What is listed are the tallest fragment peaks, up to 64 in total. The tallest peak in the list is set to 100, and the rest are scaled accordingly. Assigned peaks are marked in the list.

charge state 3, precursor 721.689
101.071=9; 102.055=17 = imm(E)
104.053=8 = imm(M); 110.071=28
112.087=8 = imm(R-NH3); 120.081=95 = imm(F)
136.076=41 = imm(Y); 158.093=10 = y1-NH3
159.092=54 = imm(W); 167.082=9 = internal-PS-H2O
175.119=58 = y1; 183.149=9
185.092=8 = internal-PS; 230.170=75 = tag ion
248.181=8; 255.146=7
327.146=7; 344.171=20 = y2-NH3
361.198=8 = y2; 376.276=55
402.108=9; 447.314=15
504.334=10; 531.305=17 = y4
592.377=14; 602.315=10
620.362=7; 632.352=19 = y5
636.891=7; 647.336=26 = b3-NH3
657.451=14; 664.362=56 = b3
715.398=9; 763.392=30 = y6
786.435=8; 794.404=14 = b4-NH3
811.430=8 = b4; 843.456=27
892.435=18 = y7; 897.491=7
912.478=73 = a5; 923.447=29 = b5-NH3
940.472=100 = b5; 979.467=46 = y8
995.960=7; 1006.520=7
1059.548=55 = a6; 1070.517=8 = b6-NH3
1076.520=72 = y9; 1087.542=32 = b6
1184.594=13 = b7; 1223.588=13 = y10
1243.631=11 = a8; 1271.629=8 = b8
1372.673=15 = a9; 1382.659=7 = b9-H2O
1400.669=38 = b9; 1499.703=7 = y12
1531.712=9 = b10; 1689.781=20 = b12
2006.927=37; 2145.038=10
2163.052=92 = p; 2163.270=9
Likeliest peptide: (tmt)-YRDFEFPSEMTGIWR
Chance of being right: 99%
Modified residues: a TMT 6/10/11-plex tag on the N-terminus | Elemental formula: C97[13C]4H144N23[15N]O27S | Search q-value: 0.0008 | Protein: Chloride intracellular channel protein 6 (CLIC6, Q96NY7) | Location: 657-671 | Species: Homo sapiens | Observed mass: 2162.045 Da

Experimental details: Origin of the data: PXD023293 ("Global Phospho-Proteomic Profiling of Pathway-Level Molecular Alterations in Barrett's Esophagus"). The sample comes from Homo sapiens. The sample: material: esophageal biopsy; multiplexed: Barrett's esophagus, paired adjacent normal and non-Barrett's control biopsies. Enzymatic digestion was performed using trypsin. Data acquired on Q Exactive HF-X. Processing: isotope clusters collapsed and converted to charge 1; other peaks left as measured.